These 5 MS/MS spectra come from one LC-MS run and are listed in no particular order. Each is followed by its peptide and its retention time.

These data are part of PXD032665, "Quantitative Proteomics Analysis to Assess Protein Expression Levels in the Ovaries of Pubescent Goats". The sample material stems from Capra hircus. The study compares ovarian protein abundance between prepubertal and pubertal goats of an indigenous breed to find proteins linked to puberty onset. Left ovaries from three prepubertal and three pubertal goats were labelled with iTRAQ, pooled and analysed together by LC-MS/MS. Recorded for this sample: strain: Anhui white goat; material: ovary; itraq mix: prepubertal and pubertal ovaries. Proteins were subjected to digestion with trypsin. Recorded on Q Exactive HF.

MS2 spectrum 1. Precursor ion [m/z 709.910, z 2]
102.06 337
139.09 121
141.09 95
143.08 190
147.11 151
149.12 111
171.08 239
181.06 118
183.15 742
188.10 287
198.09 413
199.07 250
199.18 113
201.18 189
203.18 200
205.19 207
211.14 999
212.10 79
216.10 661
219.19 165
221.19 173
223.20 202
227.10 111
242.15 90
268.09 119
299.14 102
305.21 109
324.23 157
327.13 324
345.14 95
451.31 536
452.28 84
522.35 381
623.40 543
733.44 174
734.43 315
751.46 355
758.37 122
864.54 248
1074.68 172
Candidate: NTEPLIQTAK[iTRAQ8plex]
P(correct): 99%
Interpreted peaks: internal PL (211.14); internal PL-CO (183.15); b2 (216.10); y3 (623.40); y1 (451.31); b2-H2O (198.09); y2 (522.35); y4 (751.46); immonium E (102.06); b3-H2O (327.13); y4-NH3 (734.43); a2 (188.10); b2-NH3 (199.07); y5 (864.54); y4-H2O (733.44); y7 (1074.68); internal PLI (324.23); internal EP (227.10); whole tag (305.21); b3 (345.14); internal IQ (242.15); internal PLIQ (452.28)
tR = 31.7 min

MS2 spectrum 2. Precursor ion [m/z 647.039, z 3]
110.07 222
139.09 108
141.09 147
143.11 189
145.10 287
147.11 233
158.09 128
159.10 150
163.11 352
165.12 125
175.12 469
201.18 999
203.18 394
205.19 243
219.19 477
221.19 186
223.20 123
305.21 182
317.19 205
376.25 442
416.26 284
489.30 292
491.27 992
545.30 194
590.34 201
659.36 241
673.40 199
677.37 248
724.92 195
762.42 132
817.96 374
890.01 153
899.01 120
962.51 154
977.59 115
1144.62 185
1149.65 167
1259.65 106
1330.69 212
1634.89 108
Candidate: [iTRAQ8plex]-ADVSLGDK[iTRAQ8plex]EVAAR
P(correct): 99%
Interpreted peaks: b2 (491.27); y1 (175.12); b1 (376.25); y6++ (489.30); y4 (416.26); b4 (677.37); b4-H2O (659.36); y3 (317.19); b3 (590.34); y11++ (724.92); y5 (545.30); whole tag (305.21); y8 (1149.65); b7 (962.51); b9++ (762.42); y1-NH3 (158.09); y6 (977.59)
tR = 31.4 min

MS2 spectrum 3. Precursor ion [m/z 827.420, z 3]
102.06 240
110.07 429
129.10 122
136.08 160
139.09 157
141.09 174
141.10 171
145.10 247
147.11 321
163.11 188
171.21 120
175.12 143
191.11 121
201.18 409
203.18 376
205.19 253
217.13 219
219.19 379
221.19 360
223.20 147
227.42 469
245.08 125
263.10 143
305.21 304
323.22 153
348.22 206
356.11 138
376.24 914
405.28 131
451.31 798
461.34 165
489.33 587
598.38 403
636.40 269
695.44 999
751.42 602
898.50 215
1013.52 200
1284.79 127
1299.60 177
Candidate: [iTRAQ8plex]-ALFDFN[Deamidated]GNDEEDLPFK[iTRAQ8plex]
P(correct): 98%
Interpreted peaks: y3 (695.44); b1 (376.24); y1 (451.31); b4 (751.42); b2 (489.33); y2 (598.38); whole tag (305.21); b3 (636.40); immonium E (102.06); b5 (898.50); y3++ (348.22); b6 (1013.52); b9 (1299.60); a2 (461.34); internal DE (245.08)
tR = 55.8 min

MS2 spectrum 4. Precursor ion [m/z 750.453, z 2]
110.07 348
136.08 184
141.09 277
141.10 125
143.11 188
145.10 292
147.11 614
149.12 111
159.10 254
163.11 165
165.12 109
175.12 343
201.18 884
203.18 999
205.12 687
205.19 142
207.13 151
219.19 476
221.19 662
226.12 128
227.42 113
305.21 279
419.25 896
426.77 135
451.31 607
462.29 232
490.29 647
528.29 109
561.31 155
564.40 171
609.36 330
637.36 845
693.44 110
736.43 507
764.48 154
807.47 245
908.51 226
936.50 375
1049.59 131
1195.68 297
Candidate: [iTRAQ8plex]-NAFVAELK[iTRAQ8plex]
P(correct): 99%
Interpreted peaks: b1 (419.25); b3 (637.36); b2 (490.29); y1 (451.31); b4 (736.43); b6 (936.50); a3 (609.36); whole tag (305.21); b5 (807.47); a2 (462.29); a6 (908.51); y2 (564.40); y4 (764.48); b7 (1049.59); y3 (693.44)
tR = 42.5 min

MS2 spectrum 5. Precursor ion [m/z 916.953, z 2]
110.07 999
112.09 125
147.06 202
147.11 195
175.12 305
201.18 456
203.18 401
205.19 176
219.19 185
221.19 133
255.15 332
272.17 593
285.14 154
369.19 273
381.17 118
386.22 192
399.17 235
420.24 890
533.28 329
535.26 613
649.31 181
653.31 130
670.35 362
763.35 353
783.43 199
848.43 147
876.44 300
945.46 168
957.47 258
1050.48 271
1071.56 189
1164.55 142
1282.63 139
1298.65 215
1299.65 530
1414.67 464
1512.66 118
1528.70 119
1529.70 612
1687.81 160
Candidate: [iTRAQ8plex]-DDNNLC[Propionamide]LHFNPR
P(correct): 90%
Interpreted peaks: immonium H (110.07); b1 (420.24); b2 (535.26); y2 (272.17); y5 (670.35); b4 (763.35); y2-NH3 (255.15); y4 (533.28); y1 (175.12); b5 (876.44); y3-NH3 (369.19); b6 (1050.48); y7 (957.47); internal HFN (399.17); y10 (1298.65); y6 (783.43); y3 (386.22); b3 (649.31); internal HF (285.14); b8-H2O (1282.63); y5-NH3 (653.31); immonium R-NH3 (112.09)
tR = 35.8 min